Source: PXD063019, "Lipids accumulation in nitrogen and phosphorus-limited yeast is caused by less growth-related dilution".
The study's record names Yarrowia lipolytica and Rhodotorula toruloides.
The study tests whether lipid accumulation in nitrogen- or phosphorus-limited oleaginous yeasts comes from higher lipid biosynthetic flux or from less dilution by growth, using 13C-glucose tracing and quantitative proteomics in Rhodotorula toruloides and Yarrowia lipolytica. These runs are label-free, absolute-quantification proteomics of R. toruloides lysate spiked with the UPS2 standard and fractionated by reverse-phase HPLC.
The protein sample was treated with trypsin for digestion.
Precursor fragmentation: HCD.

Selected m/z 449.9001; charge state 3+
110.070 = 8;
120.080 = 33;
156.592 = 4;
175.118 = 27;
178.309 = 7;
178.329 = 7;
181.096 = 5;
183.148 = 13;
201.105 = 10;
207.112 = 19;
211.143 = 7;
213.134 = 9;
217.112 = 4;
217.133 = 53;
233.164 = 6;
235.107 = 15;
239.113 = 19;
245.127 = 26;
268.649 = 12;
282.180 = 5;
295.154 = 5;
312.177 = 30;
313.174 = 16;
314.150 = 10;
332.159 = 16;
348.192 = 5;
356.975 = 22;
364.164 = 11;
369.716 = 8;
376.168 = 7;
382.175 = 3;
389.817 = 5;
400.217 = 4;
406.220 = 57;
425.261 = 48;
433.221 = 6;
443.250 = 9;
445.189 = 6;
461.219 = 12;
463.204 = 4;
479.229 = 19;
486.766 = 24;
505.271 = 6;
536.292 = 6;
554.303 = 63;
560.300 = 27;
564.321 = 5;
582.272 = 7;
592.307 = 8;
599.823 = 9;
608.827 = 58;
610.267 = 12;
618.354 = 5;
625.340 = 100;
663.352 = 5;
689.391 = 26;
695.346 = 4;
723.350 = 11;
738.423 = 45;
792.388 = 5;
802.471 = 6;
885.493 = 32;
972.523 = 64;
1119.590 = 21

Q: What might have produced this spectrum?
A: MPFSFLAELHR, probability 99%

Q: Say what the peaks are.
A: 110.070 imm H, 120.080 imm F, 156.592 y2^2+, 175.118 y1, 201.105 a2, 207.112 int(FS-CO), 213.134 y3^2+, 217.133 int(PF-CO), 235.107 int(FS), 245.127 int(PF), 268.649 y4-H2O^2+, 295.154 y2-NH3, 312.177 y2, 313.174 y5^2+, 314.150 int(PFS-H2O), 332.159 int(PFS), 348.192 int(SFL), 364.164 int(FSF-H2O), 369.716 y6^2+, 376.168 b3, 382.175 int(FSF), 406.220 y10^3+, 425.261 y3, 443.250 y7^2+, 445.189 b4-H2O, 463.204 b4, 479.229 int(PFSF), 486.766 y8^2+, 536.292 y4-H2O, 554.303 y4, 560.300 y9^2+, 582.272 a5, 599.823 y10-H2O^2+, 608.827 y10^2+, 610.267 b5, 625.340 y5, 663.352 int(PFSFLA), 723.350 b6, 738.423 y6, 885.493 y7, 972.523 y8, 1119.590 y9